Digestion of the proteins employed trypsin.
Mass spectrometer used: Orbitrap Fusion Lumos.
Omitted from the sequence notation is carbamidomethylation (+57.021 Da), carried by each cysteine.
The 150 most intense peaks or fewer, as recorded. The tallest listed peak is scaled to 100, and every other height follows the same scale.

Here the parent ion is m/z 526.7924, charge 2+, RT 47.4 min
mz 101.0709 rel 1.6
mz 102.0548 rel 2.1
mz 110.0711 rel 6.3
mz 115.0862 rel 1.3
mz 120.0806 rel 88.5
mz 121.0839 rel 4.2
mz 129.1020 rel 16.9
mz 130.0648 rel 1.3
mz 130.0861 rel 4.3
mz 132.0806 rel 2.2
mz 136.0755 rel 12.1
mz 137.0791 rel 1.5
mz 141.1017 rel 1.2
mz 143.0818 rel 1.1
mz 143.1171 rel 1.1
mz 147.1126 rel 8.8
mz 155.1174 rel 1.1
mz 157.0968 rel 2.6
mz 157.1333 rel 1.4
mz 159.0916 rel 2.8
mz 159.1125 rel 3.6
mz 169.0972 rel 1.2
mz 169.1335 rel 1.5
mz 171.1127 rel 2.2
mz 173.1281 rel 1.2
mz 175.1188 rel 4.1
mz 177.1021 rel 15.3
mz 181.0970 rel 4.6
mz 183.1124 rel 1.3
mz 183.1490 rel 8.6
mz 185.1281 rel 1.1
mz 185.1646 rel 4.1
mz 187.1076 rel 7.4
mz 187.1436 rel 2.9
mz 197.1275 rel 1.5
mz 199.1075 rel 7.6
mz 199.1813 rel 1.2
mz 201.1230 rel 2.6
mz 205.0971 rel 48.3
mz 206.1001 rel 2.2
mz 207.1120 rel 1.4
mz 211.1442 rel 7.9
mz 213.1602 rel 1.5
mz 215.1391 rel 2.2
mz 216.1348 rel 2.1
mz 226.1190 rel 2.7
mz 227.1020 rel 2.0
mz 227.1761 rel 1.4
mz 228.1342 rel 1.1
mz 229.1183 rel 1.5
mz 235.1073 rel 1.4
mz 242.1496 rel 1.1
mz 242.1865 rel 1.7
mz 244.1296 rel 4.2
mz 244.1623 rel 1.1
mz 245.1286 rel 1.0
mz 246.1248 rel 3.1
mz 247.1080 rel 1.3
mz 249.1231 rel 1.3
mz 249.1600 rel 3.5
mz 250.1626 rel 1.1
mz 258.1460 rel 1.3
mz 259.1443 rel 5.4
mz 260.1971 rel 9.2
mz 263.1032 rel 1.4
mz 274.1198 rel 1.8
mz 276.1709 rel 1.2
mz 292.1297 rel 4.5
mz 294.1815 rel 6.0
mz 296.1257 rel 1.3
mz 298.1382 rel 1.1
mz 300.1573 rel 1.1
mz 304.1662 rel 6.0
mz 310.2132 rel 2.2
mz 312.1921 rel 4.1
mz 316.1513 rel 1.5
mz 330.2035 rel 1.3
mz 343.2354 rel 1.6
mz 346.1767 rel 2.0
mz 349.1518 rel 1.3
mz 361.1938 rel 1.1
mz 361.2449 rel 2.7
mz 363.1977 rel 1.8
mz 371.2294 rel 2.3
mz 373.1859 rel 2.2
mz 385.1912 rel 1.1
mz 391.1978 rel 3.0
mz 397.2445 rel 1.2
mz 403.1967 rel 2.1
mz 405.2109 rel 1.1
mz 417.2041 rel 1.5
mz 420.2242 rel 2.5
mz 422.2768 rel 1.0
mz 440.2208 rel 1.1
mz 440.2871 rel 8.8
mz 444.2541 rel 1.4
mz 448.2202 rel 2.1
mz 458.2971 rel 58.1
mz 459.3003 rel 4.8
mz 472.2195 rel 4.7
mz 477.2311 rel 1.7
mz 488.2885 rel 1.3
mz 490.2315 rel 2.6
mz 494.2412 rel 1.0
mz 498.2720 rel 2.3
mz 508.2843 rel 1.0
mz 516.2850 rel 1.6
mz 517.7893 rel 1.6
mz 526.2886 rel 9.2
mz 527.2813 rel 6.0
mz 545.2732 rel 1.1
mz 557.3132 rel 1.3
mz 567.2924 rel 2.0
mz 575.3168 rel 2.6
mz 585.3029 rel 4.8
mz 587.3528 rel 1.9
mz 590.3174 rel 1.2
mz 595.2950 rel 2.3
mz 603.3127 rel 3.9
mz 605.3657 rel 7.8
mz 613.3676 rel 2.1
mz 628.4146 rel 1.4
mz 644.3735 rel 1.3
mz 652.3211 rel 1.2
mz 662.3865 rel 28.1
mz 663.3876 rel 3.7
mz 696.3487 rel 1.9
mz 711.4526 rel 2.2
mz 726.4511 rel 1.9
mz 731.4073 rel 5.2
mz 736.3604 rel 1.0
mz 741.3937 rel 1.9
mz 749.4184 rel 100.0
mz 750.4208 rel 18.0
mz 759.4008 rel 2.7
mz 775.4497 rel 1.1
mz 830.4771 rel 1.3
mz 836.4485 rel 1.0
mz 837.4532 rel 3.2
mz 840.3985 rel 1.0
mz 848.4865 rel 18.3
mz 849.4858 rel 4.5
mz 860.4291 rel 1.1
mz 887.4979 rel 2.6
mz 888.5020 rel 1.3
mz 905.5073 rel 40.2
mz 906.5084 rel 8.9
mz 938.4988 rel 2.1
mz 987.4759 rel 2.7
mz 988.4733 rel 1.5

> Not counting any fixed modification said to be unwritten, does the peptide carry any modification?
No reportable modification.

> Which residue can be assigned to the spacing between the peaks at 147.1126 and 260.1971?
Taking the difference yields 113.0845, in agreement with leucine or isoleucine (L/I), residue mass 113.0841.

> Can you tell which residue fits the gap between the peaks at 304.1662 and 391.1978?
It works out to 87.0316, which fits serine (S) (residue mass 87.0320).

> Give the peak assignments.
749.4184	y7
120.0806	imm. F
458.2971	y4
205.0971	b2
905.5073	y9
662.3865	y6
848.4865	y8
750.4208	y7 13C
129.1020	y1-H2O
177.1021	a2
260.1971	y2
906.5084	y9 13C
147.1126	y1
440.2871	y4-H2O
605.3657	y5
199.1075	internal PT
187.1076	internal VS
294.1815	y5-H2O++
304.1662	b3
731.4073	y7-H2O
459.3003	y4 13C
181.0970	internal PT-H2O
849.4858	y8 13C
292.1297	internal SGF
130.0861	y1-NH3
121.0839	imm. F 13C
244.1296	internal GVS
312.1921	internal PTL
663.3876	y6 13C
159.1125	internal VS-CO
391.1978	b4
187.1436	internal TL-CO
226.1190	internal GVS-H2O
361.2449	y3
887.4979	y9-H2O
157.0968	internal GV
420.2242	a5
373.1859	b4-H2O
206.1001	b2 13C
215.1391	internal TL
171.1127	internal PT-CO
403.1967	internal GFPT
448.2202	b5
346.1767	internal FPT
587.3528	y5-H2O
274.1198	internal SGF-H2O
242.1865	y2-H2O
343.2354	y3-H2O
517.7893	precursor-H2O++
197.1275	internal TL-H2O
444.2541	y9-H2O++
888.5020	y9-H2O 13C
644.3735	y6-H2O
830.4771	y8-H2O
276.1709	a3
169.0972	internal VS-H2O
245.1286	internal FP

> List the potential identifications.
{"FGVSGFPTLK": "confident, 99%"}

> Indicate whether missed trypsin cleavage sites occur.
Zero.

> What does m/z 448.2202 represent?
Ion: b5. m/z: 448.2202. Corresponds to the first 5 residues (FGVSG), charge 1+.

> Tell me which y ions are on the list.
y1, y2, y3, y4, y5, y6, y7, y8 and y9.

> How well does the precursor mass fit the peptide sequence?
We calculate m/z 526.7924, so the error is 0.0 ppm.